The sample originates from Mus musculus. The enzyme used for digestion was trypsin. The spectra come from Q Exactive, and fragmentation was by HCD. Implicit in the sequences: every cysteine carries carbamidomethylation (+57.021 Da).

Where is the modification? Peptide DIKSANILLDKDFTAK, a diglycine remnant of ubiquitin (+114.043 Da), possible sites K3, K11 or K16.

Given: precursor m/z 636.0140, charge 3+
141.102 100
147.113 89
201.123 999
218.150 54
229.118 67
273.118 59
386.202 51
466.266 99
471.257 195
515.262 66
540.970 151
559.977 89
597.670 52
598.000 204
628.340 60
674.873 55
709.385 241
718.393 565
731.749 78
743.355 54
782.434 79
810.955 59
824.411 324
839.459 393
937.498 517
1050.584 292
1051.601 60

y13++ at 718.393, y7 at 824.411 and y8 at 937.498 can be matched with the modification on K3, but not with it on K11. K3 fits y13++ at 718.393, y7 at 824.411 and y8 at 937.498; the alternative, K16, fails to. Localized to K3: DIK[GG]SANILLDKDFTAK.

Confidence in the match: 0.99
Labelled peaks: 147.11 y1 +K, 218.15 y2 +A, 466.27 y4 +FT, 709.39 y6 +KD, 824.41 y7 +D, 937.50 y8 +L, 1050.58 y9 +L, 674.87 y12++ +ANI, 718.39 y13++ +S, 839.46 y14++ +K[GG], 559.98 y14+++, 597.67 y15+++ +I, 229.12 b2 +DI, 471.26 b3 +K[GG], 201.12 a2, 273.12 internal SAN, 386.20 internal SANI